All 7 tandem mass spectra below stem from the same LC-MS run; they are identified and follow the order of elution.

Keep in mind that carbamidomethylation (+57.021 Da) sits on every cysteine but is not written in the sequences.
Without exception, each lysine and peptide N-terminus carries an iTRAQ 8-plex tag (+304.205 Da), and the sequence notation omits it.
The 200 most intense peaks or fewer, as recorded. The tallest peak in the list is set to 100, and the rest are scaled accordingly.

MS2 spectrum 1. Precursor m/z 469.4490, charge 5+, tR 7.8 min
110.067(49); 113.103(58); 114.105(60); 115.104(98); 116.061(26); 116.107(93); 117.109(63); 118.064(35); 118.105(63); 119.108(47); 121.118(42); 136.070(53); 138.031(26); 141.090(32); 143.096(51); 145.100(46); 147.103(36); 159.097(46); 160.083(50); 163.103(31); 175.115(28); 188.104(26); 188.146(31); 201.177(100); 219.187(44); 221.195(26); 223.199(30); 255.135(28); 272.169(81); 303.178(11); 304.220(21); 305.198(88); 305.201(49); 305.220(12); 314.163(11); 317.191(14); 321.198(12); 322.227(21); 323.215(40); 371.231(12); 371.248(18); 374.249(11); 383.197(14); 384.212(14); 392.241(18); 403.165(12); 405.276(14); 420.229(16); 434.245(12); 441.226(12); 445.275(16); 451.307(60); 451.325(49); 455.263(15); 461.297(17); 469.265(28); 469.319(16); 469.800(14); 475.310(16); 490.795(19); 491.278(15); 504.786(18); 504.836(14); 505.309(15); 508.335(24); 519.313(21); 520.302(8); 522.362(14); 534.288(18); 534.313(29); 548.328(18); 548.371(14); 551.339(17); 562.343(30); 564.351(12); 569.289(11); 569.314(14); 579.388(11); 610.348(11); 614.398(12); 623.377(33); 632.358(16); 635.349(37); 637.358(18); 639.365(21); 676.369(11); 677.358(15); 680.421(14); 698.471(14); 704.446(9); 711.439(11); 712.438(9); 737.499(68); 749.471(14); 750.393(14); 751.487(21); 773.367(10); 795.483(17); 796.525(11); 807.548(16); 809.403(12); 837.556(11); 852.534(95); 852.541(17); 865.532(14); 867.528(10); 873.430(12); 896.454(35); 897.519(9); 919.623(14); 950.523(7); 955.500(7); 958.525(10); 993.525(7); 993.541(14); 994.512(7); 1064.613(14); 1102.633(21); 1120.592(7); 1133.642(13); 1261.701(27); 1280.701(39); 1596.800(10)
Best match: KDPNSEAPSSSTYVPR, 90%
Modifications: only the fixed ones | Monoisotopic mass: 2342.2328 Da | Precursor error: -10.3 ppm | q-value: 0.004
Labelled peaks:
ion	m/z
y(1) +R	175.12
y(2) +P	272.17
y(3) +V	371.23
y(4) +Y	534.31
y(5) +T	635.35
y(7) +SS	809.40
y(8) +S	896.45
b(1) +K	737.50
b(2) +D	852.54
b(5)-NH3	1133.64
b(6)-H2O	1261.70
reporter	113.10
reporter	114.11
reporter	115.10
reporter	116.11
reporter	117.11
reporter	118.11
reporter	119.11
reporter	121.12

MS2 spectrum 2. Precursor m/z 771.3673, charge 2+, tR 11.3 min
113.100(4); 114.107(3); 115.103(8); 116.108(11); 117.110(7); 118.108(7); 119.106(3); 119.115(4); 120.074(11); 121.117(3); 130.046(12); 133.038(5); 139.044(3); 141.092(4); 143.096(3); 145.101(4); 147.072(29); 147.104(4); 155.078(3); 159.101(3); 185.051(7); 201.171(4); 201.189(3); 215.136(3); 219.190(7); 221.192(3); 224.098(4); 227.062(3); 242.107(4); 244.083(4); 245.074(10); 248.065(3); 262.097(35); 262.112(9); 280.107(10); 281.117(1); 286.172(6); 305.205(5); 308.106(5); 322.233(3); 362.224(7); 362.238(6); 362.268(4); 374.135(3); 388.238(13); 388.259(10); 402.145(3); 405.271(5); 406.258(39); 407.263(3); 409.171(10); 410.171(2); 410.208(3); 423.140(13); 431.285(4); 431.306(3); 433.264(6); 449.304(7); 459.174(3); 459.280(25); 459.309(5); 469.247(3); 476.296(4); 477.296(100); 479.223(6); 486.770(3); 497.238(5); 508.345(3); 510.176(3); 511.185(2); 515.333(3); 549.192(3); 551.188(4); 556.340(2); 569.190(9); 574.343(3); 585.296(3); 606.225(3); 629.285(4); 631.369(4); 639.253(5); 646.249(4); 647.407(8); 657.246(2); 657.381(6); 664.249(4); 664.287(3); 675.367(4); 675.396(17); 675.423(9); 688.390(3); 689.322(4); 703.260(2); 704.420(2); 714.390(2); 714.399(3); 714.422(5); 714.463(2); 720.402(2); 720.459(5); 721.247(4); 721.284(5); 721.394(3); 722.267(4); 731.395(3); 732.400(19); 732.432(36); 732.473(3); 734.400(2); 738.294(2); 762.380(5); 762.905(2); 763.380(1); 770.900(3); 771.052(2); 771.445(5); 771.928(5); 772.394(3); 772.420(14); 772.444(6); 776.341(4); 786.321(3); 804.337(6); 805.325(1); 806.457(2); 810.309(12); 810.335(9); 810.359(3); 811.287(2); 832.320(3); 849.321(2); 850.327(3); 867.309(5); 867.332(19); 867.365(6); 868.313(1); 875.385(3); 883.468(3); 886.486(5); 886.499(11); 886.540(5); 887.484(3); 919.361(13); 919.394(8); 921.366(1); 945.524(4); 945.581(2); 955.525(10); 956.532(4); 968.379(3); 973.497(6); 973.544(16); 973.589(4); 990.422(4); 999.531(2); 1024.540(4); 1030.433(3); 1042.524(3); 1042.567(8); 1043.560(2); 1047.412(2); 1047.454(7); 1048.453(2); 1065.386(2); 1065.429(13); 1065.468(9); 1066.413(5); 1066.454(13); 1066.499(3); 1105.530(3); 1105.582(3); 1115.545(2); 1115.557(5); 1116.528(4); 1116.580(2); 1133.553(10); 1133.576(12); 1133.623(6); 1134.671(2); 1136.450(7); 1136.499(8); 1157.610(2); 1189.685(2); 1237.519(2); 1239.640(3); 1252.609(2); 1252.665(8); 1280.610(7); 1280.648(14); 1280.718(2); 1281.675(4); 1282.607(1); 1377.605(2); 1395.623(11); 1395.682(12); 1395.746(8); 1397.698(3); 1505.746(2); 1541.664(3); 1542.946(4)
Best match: TAPTGPGSCFDQ, 99%
Modifications: only the fixed ones | Monoisotopic mass: 1540.7135 Da | Precursor error: +4.3 ppm | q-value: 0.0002
Labelled peaks:
ion	m/z
y(3) +FDQ	409.17
y(7)	810.31
y(8) +G	867.33
y(9) +T	968.38
y(10) +P	1065.43
y(11) +A	1136.45
b(1) +T	406.26
b(2) +A	477.30
b(3) +P	574.34
b(4) +T	675.40
b(5) +G	732.43
b(7) +PG	886.50
b(9) +SC	1133.55
b(10) +F	1280.61
b(11) +D	1395.62
y(2)-NH3	245.07
y(4)-H2O	551.19
y(8)-H2O	849.32
y(10)-H2O	1047.41
b(2)-H2O	459.28
b(3)-H2O	556.34
b(4)-H2O	657.38
b(5)-H2O	714.40
b(8)-H2O	955.53
b(9)-H2O	1115.56
a(2)	449.30
a(4)	647.41
a(5)	704.42
PGSC internal	402.15
PTGPGS internal	497.24
reporter	114.11
reporter	115.10
reporter	116.11
reporter	117.11
reporter	118.11
reporter	119.11
reporter	119.12
reporter	121.12
b(1) isotope	407.26
y(3) isotope	410.17
b(8)-H2O isotope	956.53

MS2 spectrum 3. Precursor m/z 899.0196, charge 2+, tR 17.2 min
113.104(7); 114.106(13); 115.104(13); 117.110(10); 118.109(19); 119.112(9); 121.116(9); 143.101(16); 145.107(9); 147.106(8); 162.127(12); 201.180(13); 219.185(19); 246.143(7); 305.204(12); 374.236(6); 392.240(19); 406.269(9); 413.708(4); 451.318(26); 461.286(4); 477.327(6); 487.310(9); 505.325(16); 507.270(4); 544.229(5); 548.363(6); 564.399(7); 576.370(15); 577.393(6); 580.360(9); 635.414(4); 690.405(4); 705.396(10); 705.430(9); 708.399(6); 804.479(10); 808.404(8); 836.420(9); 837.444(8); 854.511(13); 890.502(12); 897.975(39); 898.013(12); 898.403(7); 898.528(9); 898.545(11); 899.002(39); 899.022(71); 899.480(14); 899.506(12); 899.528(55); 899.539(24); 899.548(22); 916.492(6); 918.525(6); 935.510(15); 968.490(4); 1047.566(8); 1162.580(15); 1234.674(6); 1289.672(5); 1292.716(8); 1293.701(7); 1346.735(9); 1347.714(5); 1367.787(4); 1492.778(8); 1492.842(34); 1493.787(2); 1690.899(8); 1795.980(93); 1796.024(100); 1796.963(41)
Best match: SIAEVNEDALK, 99%
Modifications: only the fixed ones | Monoisotopic mass: 1796.0141 Da | Precursor error: +5.9 ppm | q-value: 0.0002
Labelled peaks:
ion	m/z
y(1) +K	451.32
y(2) +L	564.40
y(9)	1292.72
b(1) +S	392.24
b(2) +I	505.33
b(3) +A	576.37
b(4) +E	705.40
b(5) +V	804.48
b(6) +N	918.53
b(7) +E	1047.57
b(8) +D	1162.58
b(10) +AL	1346.74
b(2)-H2O	487.31
a(2)	477.33
a(3)	548.36
parent-NH3^2	890.50
reporter	113.10
reporter	114.11
reporter	115.10
reporter	117.11
reporter	118.11
reporter	119.11
reporter	121.12

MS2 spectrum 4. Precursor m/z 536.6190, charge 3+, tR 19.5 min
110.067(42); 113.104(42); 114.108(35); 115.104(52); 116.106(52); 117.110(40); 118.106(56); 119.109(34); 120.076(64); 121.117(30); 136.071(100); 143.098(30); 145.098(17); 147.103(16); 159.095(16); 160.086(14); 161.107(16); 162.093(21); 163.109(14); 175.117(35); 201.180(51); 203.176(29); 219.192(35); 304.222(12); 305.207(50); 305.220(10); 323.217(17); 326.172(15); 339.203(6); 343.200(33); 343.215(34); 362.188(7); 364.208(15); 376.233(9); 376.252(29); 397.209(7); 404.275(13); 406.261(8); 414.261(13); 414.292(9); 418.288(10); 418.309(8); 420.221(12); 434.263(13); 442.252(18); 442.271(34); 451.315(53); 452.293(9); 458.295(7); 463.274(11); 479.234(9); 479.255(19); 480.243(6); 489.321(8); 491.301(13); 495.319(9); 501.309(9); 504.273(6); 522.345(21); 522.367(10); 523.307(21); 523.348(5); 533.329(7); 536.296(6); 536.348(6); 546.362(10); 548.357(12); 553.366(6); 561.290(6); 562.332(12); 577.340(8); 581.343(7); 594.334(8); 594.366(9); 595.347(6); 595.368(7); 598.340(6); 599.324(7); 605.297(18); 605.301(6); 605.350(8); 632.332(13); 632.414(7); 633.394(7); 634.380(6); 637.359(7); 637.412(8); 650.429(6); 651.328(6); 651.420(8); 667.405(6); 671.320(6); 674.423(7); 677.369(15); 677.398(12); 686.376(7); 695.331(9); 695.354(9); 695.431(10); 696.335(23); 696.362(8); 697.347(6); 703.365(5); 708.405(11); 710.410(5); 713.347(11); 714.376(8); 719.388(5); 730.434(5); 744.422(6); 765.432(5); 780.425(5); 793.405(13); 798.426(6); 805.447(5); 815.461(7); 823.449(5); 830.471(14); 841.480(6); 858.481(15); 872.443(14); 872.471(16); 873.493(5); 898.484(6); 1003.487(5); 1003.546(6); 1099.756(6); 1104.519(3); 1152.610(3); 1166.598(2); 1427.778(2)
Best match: HYMGPIFDPAR, 90%
Modifications: only the fixed ones | Monoisotopic mass: 1606.8233 Da | Precursor error: +7.4 ppm | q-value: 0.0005
Labelled peaks:
ion	m/z
y(1) +R	175.12
y(3) +PA	343.22
y(5) +FD	605.30
y(7) +PI	815.46
y(8) +G	872.47
y(10) +YM	1166.60
b(1) +H	442.27
b(2) +Y	605.35
b(4) +MG	793.41
b(4)^2	397.21
b(6) +PI	1003.55
y(7)-NH3	798.43
b(5)-H2O	872.44
a(2)	577.34
reporter	113.10
reporter	114.11
reporter	115.10
reporter	116.11
reporter	117.11
reporter	118.11
reporter	119.11
reporter	121.12

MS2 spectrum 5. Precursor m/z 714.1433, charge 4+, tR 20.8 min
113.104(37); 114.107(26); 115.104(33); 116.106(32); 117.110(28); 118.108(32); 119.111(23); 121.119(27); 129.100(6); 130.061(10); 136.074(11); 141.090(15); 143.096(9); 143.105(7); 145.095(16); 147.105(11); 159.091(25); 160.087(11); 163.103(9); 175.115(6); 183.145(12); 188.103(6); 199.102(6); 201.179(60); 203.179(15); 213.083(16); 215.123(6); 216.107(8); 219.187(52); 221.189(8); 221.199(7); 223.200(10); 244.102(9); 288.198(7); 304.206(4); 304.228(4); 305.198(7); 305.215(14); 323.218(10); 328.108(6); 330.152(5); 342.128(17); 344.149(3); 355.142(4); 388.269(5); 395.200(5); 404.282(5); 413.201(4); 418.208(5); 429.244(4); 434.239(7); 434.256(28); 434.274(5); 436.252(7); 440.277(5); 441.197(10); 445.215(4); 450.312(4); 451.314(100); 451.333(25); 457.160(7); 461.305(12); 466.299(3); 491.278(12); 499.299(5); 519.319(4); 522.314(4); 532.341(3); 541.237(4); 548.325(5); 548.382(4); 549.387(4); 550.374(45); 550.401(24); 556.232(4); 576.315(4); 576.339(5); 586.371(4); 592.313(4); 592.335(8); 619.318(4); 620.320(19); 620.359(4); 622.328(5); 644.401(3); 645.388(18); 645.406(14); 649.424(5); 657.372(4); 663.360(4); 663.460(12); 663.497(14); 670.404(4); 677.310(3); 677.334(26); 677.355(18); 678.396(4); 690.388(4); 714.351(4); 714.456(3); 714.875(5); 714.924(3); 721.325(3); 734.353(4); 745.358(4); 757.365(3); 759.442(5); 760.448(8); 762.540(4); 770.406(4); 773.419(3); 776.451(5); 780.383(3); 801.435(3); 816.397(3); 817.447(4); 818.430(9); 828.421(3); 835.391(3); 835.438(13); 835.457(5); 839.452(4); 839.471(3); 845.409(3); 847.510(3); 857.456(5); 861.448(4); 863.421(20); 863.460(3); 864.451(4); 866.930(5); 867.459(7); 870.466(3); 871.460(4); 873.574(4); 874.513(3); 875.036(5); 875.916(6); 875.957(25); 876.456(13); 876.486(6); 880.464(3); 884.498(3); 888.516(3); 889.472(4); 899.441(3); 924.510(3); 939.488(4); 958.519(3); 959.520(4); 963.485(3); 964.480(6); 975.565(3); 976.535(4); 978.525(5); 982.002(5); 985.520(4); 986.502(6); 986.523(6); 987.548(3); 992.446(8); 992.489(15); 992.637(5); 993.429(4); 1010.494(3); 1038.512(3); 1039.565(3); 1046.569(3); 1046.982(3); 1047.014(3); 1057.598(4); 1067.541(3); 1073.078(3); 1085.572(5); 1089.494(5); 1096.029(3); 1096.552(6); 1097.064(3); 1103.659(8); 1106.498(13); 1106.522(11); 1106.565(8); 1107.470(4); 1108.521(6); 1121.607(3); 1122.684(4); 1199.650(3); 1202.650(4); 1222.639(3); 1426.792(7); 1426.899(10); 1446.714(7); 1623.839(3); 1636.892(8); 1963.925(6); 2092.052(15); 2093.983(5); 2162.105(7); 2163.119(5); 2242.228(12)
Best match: EGEGWENPKDPDEVLVK, 99%
Modifications: only the fixed ones | Monoisotopic mass: 2852.5324 Da | Precursor error: +4.1 ppm | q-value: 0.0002
Labelled peaks:
ion	m/z
y(1) +K	451.31
y(3) +LV	663.46
y(4) +V	762.54
y(7) +PDE	1103.66
y(10)^2 +PKD	874.51
b(1) +E	434.26
b(2) +G	491.28
b(3) +E	620.32
b(4) +G	677.33
b(5) +W	863.42
b(6) +E	992.45
b(7) +N	1106.50
b(9)^2 +PK	818.43
b(10)^2 +D	875.96
b(12)^2 +PD	982.00
b(14)^2 +EV	1096.03
y(5)-H2O	873.57
y(12)-NH3^2	987.55
b(5)-H2O	845.41
b(7)-NH3	1089.49
b(10)-H2O^2	866.93
a(3)	592.34
PDE internal	342.13
PDEV internal	441.20
NPK internal	644.40
PKD internal	645.39
PKDPDE internal	986.50
immonium W	159.09
whole tag	305.22
reporter	113.10
reporter	114.11
reporter	115.10
reporter	116.11
reporter	117.11
reporter	118.11
reporter	119.11
reporter	121.12
b(10)^2 isotope	876.46

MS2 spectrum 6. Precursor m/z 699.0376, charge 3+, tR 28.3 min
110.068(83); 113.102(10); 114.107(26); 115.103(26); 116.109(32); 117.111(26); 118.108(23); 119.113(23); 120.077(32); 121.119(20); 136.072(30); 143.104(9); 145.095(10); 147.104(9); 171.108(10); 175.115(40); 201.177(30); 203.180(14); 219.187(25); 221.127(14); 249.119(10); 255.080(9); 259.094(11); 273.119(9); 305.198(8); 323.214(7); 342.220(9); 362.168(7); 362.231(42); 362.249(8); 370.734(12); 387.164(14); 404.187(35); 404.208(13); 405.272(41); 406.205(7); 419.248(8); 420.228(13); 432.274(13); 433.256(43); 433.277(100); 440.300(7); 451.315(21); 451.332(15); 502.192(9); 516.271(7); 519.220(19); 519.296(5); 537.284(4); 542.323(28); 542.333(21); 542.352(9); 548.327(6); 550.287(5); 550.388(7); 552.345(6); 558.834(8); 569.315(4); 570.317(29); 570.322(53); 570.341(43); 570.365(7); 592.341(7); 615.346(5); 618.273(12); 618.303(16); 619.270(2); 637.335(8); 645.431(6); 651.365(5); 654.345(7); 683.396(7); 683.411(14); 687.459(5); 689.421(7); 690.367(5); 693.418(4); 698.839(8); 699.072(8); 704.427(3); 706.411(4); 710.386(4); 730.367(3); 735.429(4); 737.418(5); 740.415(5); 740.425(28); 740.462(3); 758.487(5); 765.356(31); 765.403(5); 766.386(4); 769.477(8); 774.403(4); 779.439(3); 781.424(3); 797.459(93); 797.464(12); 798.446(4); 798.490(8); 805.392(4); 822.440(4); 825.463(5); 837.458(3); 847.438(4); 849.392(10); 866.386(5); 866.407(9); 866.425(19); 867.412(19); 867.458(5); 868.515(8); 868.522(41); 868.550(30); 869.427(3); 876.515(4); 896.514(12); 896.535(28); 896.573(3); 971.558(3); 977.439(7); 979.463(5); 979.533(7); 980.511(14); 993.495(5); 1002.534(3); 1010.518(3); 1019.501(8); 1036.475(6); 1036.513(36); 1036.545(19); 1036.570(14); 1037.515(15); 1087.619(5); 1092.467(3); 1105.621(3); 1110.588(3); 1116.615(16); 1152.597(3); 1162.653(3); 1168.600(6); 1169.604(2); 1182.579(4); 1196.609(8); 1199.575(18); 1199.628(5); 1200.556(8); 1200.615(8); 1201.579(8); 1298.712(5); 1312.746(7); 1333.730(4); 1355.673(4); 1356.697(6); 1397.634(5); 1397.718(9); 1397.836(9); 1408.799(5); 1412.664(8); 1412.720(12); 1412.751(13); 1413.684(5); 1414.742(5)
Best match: GAHLGGVYGLTFVDNDR, 99%
Modifications: only the fixed ones | Monoisotopic mass: 2094.0801 Da | Precursor error: +5.2 ppm | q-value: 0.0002
Labelled peaks:
ion	m/z
y(3) +NDR	404.19
y(4) +D	519.22
y(5) +V	618.27
y(6) +F	765.36
y(7) +T	866.41
y(9) +GL	1036.51
y(10) +Y	1199.58
y(12) +GV	1355.67
y(13) +G	1412.66
b(1) +G	362.23
b(2) +A	433.28
b(3) +H	570.32
b(4) +L	683.41
b(5) +G	740.43
b(6) +G	797.46
b(7) +V	896.54
b(9) +YG	1116.62
b(10)^2 +L	615.35
y(2)-NH3	273.12
y(3)-NH3	387.16
y(4)-NH3	502.19
y(7)-NH3	849.39
y(9)-NH3	1019.50
b(6)-H2O	779.44
b(11)-H2O	1312.75
b(14)-H2O^2	837.46
a(2)	405.27
a(3)	542.33
reporter	113.10
reporter	114.11
reporter	115.10
reporter	116.11
reporter	117.11
reporter	118.11
reporter	119.11
reporter	121.12
y(9) isotope	1037.52

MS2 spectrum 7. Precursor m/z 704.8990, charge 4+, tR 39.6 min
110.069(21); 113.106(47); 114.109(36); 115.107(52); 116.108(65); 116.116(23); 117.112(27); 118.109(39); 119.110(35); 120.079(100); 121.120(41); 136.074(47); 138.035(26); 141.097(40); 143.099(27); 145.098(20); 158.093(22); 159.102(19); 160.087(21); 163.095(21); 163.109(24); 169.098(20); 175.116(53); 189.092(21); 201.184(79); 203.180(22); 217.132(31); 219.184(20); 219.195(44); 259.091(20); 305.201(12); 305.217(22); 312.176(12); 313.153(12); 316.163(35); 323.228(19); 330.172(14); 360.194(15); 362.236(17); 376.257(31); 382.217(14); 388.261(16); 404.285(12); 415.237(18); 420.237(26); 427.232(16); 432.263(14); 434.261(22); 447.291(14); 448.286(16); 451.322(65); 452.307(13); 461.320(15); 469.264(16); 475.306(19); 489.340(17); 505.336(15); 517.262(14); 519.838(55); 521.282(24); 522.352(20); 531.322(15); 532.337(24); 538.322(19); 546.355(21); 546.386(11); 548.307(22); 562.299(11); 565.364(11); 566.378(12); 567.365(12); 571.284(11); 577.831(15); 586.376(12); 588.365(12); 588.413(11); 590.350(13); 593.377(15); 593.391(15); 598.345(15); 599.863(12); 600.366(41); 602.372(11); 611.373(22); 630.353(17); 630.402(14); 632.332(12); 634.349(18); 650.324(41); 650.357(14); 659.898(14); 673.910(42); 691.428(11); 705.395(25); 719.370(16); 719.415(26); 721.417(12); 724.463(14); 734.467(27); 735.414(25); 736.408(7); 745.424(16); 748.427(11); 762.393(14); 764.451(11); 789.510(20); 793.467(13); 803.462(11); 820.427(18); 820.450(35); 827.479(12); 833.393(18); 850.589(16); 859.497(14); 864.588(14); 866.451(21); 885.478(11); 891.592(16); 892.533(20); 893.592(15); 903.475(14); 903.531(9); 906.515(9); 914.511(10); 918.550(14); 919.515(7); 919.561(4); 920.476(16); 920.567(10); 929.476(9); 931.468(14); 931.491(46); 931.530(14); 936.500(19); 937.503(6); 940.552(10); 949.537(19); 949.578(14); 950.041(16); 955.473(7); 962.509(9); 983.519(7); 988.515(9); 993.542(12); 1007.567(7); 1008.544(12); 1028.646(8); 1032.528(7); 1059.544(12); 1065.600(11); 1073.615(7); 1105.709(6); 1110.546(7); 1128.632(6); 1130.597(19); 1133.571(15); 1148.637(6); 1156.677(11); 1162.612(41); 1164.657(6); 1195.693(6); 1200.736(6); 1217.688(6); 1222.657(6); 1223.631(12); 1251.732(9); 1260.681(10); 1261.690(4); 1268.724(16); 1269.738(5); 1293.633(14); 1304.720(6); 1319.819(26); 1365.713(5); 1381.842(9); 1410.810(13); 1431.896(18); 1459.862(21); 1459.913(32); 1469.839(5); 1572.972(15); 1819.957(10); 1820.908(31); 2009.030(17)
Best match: KLYGEFLINAQGEDVVSGIR, 99%
Modifications: only the fixed ones | Monoisotopic mass: 2815.5694 Da | Precursor error: -0.9 ppm | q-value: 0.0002
Labelled peaks:
ion	m/z
y(1) +R	175.12
y(4) +SGI	432.26
y(5) +V	531.32
y(6) +V	630.40
y(7) +D	745.42
y(9) +GE	931.49
y(10) +Q	1059.54
y(11) +A	1130.60
b(2) +KL	850.59
b(5)^2 +YGE	600.37
b(6)^2 +F	673.91
b(7) +L	1459.86
b(8) +I	1572.97
y(1)-NH3	158.09
y(4)-NH3	415.24
y(10)-H2O^2	521.28
a(7)	1431.90
immonium Y	136.07
whole tag	305.22
reporter	113.11
reporter	114.11
reporter	115.11
reporter	116.11
reporter	116.12
reporter	117.11
reporter	118.11
reporter	119.11
reporter	121.12

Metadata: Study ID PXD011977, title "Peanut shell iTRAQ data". Sample species: Arachis hypogaea. Sample details: run type: fraction series; material: shell; extract: high-pH reversed-phase peptide fraction; itraq channels: mixed treatment conditions. Cleavage enzyme: trypsin. The measurements were made on TripleTOF 5600.